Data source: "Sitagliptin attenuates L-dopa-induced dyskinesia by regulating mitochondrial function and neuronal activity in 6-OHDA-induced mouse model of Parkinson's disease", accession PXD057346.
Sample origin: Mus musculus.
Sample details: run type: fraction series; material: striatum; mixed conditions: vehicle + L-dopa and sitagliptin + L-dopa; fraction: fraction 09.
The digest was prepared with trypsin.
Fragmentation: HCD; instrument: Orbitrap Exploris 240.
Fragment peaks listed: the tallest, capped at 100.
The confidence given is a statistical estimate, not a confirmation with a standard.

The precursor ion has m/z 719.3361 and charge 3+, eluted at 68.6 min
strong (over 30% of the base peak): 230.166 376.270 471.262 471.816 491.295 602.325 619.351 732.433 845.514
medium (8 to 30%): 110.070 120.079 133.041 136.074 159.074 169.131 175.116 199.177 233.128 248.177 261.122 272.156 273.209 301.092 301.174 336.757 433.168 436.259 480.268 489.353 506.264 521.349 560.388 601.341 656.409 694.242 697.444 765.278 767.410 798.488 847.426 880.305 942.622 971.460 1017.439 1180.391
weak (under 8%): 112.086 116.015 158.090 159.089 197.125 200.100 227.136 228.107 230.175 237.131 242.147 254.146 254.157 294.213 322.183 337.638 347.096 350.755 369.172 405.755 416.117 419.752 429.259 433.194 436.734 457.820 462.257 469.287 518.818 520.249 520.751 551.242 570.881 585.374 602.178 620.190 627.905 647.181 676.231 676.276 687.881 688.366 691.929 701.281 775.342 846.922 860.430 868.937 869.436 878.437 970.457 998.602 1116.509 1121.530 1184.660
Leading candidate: M[Oxidation]LGDTC[Carbamidomethyl]ADC[Carbamidomethyl]GTILLQDK[TMT6plex] (prob. 99%)
PTMs: oxidation on M1, carbamidomethylation on C6, carbamidomethylation on C9 and a TMT 6/10/11-plex tag on K17; Monoisotopic mass: 2155.0162 Da; Mass error: -13.8 ppm; Matched intensity: 48%; Precursor neutral mass: 2154.986 Da
Assignments: 376.270 (y1), 491.295 (y2), 619.351 (y3), 732.433 (y4), 845.514 (y5), 261.122 (b2), 433.168 (b4), 694.242 (b6), 765.278 (b7), 880.305 (b8), 601.341 (y3-H2O), 602.325 (y3-NH3), 301.174 (y3-H2O(2+)), 197.125 (b2-CH4SO), 254.146 (b3-CH4SO), 369.172 (b4-CH4SO), 676.231 (b6-H2O), 701.281 (b7-CH4SO), 1180.391 (b11-H2O), 233.128 (a2), 272.156 (GTI internal), 347.096 (C[Carbamidomethyl]AD internal), 133.041 (imm(C(cam))), 230.166 (whole tag)